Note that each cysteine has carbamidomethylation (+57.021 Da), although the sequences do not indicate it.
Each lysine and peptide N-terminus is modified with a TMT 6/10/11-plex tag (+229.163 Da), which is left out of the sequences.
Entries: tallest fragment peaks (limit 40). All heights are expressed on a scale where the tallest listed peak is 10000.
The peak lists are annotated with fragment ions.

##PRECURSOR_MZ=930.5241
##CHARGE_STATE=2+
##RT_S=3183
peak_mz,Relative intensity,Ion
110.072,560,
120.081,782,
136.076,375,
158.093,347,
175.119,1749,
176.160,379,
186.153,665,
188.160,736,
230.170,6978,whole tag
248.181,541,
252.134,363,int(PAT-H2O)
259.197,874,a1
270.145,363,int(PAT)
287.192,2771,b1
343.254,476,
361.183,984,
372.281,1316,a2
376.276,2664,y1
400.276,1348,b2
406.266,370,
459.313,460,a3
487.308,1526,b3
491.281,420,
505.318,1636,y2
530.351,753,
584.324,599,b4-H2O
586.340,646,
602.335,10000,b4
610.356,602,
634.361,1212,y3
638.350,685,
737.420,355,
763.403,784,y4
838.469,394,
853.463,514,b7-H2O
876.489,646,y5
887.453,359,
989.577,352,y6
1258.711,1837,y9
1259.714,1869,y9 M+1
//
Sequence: GLSDPATLLEEEK (almost certain, 99%)
Elemental formula: C76[13C]8H140N16[15N]2O28
Theoretical neutral mass: 1859.0294 Da
Mass error: +2.3 ppm
Intensity explained: 76%
Backbone bonds with an ion: 10 of 12
Protein: Cardiomyopathy-associated protein 5 (Cmya5, Q70KF4)
Species: Mus musculus
Residues the ladder does not order: P5-T7
Probably co-isolated: GFGFVTFENSADADR/2 at m/z 931.45, with y1 175.119, y3 361.183, b3 491.281, b4 638.350, b5 737.420, b6 838.469

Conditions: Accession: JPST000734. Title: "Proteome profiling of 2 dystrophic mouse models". The sample originates from Mus musculus. Sample details: strain: C57BL/6 background; material: tibialis anterior muscle; health: mixed: healthy and Duchenne muscular dystrophy models; time: 80 weeks of age; multiplexed genotypes: wild type, mdx, mdx52 (3 mice each); fraction: IEF fraction 20. Protease used: trypsin. MS2 spectra: HCD, acquired on Q Exactive.